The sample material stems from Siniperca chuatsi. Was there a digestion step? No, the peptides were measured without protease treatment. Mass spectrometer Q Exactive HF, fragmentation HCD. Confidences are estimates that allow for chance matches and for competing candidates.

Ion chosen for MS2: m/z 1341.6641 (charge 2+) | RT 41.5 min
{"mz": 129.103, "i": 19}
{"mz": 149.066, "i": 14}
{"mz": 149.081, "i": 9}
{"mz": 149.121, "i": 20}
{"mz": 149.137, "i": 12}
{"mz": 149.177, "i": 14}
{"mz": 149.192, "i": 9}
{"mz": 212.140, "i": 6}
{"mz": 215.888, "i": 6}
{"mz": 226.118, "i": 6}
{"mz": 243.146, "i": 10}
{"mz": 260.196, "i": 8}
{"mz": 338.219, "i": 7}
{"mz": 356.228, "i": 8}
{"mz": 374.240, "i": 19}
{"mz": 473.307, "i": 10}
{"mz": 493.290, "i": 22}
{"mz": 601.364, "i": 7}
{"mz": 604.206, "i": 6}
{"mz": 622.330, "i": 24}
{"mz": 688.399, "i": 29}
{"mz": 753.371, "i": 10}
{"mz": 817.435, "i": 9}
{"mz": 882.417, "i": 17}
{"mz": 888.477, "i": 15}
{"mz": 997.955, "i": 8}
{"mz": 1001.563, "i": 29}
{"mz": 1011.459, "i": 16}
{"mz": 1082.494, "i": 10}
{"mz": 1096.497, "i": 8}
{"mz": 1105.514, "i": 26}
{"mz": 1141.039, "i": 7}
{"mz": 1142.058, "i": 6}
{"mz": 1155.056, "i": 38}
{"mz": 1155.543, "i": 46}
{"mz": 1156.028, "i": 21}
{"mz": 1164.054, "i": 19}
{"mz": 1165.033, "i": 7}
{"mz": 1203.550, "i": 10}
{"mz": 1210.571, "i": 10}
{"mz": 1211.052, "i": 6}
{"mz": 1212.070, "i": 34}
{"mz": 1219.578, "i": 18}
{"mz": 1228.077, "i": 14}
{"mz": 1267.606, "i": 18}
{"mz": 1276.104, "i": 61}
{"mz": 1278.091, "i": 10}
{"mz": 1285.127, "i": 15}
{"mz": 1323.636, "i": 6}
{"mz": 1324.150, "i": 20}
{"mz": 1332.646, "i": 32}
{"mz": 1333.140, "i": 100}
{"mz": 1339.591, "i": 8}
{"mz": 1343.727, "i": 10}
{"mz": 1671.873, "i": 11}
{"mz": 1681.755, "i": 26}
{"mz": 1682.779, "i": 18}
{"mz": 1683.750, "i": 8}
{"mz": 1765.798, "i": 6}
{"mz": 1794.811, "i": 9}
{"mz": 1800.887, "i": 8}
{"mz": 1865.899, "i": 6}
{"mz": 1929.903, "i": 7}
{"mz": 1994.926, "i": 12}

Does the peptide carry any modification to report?
No.

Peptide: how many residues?
Residue count: 23.

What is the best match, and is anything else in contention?
- KVQHEMEEAQERADIAESQVNKL - secure, 99%

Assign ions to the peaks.
243.146: NK internal
260.196: y2
338.219: b3-H2O
356.228: b3
374.240: y3
473.307: y4
493.290: b4
601.364: y5
622.330: b5
688.399: y6
753.371: b6
817.435: y7
882.417: b7
888.477: y8
997.955: b17²⁺
1001.563: y9
1011.459: b8
1082.494: b9
1096.497: b19-H2O²⁺
1105.514: b19²⁺
1155.056: b20²⁺
1155.543: y20-NH3²⁺
1164.054: y20²⁺
1203.550: b21-NH3²⁺
1210.571: b10
1212.070: b21²⁺
1219.578: y21-NH3²⁺
1228.077: y21²⁺
1267.606: b22-NH3²⁺
1276.104: b22²⁺
1332.646: precursor-H2O²⁺
1333.140: precursor-NH3²⁺
1339.591: b11
1343.727: y12
1671.873: y15
1681.755: b14
1800.887: y16
1865.899: b16
1994.926: b17

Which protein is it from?
Fast skeletal muscle myosin heavy chain isoform 2 (G0YU49), residues 1901 to 1923 (not unique: other genes encoding it, 3).

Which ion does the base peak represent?
The ion at m/z 1333.140 is precursor-NH3²⁺, corresponding to the whole peptide after loss of ammonia.

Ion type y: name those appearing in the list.
y2, y3, y4, y5, y6, y7, y8, y9, y12, y15, y16, y20 and y21.